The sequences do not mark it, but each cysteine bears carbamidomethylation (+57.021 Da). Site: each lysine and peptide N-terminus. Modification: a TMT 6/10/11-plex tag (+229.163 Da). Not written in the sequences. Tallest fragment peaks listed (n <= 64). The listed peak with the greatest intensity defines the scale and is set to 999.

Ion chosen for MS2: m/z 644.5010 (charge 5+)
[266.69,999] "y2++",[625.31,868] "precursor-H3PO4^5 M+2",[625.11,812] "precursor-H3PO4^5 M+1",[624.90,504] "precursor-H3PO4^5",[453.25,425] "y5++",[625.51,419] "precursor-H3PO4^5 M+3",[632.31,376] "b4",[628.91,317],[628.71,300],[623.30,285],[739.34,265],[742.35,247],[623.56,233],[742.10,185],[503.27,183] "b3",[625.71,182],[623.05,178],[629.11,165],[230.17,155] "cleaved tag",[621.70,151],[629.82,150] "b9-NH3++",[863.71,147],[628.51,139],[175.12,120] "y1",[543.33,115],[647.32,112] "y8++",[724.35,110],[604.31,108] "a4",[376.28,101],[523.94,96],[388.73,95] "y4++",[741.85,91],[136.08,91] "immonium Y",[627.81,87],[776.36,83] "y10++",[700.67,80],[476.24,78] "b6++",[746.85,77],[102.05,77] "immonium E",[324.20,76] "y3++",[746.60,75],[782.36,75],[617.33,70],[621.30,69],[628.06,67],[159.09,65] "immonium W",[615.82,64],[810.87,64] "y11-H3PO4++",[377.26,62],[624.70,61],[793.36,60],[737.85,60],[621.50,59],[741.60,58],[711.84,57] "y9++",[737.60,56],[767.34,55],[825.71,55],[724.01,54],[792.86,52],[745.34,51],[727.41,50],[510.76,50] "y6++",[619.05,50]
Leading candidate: GSEEYRAPRPQS[Phospho]EESWDEEDKR (0.95)
PTMs: phosphorylation on S12 | Formula: C127[13C]8H207N36[15N]2O51P | Calculated monoisotopic mass: 3217.4719 Da | Mass error: -1.0 ppm | Share of listed intensity explained: 56% | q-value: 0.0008 | Protein's organism: Homo sapiens | Order not fixed by the main ion series: G1-E3, Y5-R6, A7-S12, S15-W16

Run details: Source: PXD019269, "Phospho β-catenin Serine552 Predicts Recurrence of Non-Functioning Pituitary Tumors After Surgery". The specimen is from Homo sapiens. Recorded for this sample: material: pituitary tumour tissue; clinical group: non-functioning pituitary tumour; extract: TiO2 phosphopeptide enrichment; tmt channels: non-invasive/non-recurrent (126), invasive (127, 129), recurrent (130); fraction: bRPLC fraction 2. The digesting enzyme was trypsin. Run on LTQ Orbitrap, fragmented with HCD.